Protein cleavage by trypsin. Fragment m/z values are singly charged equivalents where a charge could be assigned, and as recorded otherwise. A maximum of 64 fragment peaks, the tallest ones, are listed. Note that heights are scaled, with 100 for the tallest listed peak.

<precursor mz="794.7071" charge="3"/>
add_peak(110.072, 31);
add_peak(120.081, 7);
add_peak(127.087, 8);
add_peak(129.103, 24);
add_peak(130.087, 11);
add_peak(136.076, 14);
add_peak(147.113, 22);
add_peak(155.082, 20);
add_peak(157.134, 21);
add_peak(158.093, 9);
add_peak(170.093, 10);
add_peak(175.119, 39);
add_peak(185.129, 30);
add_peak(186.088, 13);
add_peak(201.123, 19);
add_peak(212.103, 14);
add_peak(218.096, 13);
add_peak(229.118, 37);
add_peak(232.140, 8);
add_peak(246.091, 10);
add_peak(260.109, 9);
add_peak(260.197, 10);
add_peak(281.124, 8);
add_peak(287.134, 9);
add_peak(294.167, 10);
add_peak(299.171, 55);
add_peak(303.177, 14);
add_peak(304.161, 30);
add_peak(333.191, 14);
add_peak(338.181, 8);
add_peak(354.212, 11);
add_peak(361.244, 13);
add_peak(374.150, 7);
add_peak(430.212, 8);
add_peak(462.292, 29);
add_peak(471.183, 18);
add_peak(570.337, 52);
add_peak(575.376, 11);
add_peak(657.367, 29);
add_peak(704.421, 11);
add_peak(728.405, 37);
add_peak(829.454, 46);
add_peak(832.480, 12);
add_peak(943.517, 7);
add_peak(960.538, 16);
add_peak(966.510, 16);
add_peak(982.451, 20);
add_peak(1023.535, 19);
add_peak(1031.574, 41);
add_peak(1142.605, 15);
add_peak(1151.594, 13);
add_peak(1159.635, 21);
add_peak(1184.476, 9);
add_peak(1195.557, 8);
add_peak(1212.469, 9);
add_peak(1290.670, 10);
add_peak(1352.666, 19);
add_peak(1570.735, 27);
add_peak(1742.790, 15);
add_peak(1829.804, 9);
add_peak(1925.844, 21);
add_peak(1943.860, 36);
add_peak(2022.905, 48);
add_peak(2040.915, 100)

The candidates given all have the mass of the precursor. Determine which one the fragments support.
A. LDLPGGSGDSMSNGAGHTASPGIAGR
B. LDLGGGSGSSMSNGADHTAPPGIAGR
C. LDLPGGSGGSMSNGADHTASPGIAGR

Final answer: A, LDLPGGSGDSMSNGAGHTASPGIAGR.

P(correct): 99%
Fragment matches: 110.072 -> imm(H), 127.087 -> int(PG-CO), 155.082 -> int(PG), 157.134 -> int(IA-CO), 158.093 -> y1-NH3, 175.119 -> y1, 185.129 -> int(IA), 186.088 -> int(GAG), 201.123 -> a2, 212.103 -> int(PGG), 229.118 -> b2, 232.140 -> y2, 299.171 -> int(GIAG), 303.177 -> y3, 471.183 -> int(PGGSGD), 570.337 -> y6, 657.367 -> y7, 728.405 -> y8, 829.454 -> y9, 966.510 -> y10, 1023.535 -> y11, 1151.594 -> y13, 1352.666 -> y15, 1570.735 -> y17, 1742.790 -> y19, 1829.804 -> y20, 1925.844 -> y22-H2O, 1943.860 -> y22, 2022.905 -> y23-H2O, 2040.915 -> y23